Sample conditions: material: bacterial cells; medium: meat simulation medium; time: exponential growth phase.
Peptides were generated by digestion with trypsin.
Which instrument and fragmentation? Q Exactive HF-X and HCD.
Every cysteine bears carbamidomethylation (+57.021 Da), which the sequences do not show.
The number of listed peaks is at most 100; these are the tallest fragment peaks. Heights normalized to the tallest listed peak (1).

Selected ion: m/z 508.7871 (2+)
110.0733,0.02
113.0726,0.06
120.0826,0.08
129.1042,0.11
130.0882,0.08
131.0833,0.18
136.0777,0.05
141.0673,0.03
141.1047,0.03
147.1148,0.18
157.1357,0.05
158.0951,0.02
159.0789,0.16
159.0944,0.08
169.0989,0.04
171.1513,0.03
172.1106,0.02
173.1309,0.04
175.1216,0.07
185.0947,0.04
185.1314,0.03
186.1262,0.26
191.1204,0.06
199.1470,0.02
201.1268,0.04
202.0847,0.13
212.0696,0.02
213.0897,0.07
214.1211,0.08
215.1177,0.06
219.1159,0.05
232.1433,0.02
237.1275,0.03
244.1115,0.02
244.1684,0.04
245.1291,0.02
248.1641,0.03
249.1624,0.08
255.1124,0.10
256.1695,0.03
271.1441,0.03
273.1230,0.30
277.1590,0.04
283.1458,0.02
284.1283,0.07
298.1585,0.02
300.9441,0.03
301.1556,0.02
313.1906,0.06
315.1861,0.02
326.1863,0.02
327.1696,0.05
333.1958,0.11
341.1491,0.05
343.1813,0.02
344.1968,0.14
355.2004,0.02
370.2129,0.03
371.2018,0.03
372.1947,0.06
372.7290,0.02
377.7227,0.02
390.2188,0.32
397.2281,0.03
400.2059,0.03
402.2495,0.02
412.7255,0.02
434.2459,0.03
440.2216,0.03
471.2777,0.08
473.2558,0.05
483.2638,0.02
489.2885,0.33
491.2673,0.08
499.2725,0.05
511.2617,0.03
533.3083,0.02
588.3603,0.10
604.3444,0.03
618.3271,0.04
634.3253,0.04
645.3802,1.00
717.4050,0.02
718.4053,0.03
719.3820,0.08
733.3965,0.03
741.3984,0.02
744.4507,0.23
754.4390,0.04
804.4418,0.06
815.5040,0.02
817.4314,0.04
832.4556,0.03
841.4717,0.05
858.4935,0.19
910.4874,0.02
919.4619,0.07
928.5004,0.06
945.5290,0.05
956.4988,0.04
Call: ASNVGVVGWK [almost certain, 99%]
PTMs: none; Theoretical neutral mass: 1015.5451 Da; Error: +14.3 ppm; Backbone bonds with an ion: 9 of 9; Residues the ladder does not order: none
Assigned peaks:
| m/z | ion |
|---|---|
| 147.1148 | y1 |
| 333.1958 | y2 |
| 390.2188 | y3 |
| 489.2885 | y4 |
| 588.3603 | y5 |
| 645.3802 | y6 |
| 744.4507 | y7 |
| 372.7290 | y7++ |
| 858.4935 | y8 |
| 945.5290 | y9 |
| 159.0789 | b2 |
| 273.1230 | b3 |
| 372.1947 | b4 |
| 129.1042 | y1-H2O |
| 130.0882 | y1-NH3 |
| 315.1861 | y2-H2O |
| 471.2777 | y4-H2O |
| 841.4717 | y8-NH3 |
| 928.5004 | y9-NH3 |
| 141.0673 | b2-H2O |
| 255.1124 | b3-H2O |
| 511.2617 | b6-NH3 |
| 131.0833 | a2 |
| 245.1291 | a3 |
| 344.1968 | a4 |
| 171.1513 | int VV-CO |
| 186.1262 | int NV-CO |
| 199.1470 | int VV |
| 202.0847 | int SN |
| 214.1211 | int NV |
| 244.1115 | int GW |
| 256.1695 | int VGV |
| 271.1441 | int NVG |
| 283.1458 | int SNV-H2O |
| 301.1556 | int SNV |
| 313.1906 | int GVVG |
| 343.1813 | int VGW |
| 370.2129 | int NVGV |
| 159.0944 | imm(W) |